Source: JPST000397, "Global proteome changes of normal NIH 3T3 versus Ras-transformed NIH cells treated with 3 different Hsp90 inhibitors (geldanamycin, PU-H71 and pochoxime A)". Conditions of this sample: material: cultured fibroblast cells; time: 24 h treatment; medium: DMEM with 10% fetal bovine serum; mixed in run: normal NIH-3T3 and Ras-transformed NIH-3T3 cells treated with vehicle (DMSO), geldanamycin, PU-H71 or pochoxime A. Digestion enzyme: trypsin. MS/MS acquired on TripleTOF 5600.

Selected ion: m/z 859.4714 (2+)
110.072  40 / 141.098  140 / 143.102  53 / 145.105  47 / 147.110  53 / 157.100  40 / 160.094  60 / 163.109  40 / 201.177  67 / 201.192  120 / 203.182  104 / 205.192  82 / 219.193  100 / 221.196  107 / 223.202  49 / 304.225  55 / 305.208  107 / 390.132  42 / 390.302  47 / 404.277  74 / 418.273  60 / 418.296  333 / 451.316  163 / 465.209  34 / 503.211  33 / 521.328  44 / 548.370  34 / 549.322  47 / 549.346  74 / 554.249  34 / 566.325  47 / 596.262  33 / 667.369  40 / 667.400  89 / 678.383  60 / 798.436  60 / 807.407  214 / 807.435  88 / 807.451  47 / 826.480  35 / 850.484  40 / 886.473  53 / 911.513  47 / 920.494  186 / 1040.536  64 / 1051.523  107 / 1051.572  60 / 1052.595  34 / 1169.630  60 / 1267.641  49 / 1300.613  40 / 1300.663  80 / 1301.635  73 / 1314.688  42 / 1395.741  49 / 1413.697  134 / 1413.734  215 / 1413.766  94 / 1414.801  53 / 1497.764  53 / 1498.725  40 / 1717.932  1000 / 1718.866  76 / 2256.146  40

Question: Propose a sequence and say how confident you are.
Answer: (itraq8)-LMEEIMSEK(itraq8), confident

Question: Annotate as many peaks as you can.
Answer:
precursor: 1717.93
b1: 418.30
b5: 920.49
y1: 451.32
y3: 667.40
b4: 807.44
y8: 1300.66
b2: 549.35
b3: 678.38
y4: 798.44
b8: 1267.64
a1: 390.30
y5: 911.51
int MEE: 390.13

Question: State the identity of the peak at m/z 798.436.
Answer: The peak at m/z 798.436 is the ion y4, which here means the last 4 residues (MSEK), charge 1+.

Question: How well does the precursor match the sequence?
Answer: With a calculated m/z of 859.4699, the error comes to +1.8 ppm.

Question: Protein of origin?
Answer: Probable ATP-dependent RNA helicase DDX5 (Ddx5, Q61656), residues 332 to 340.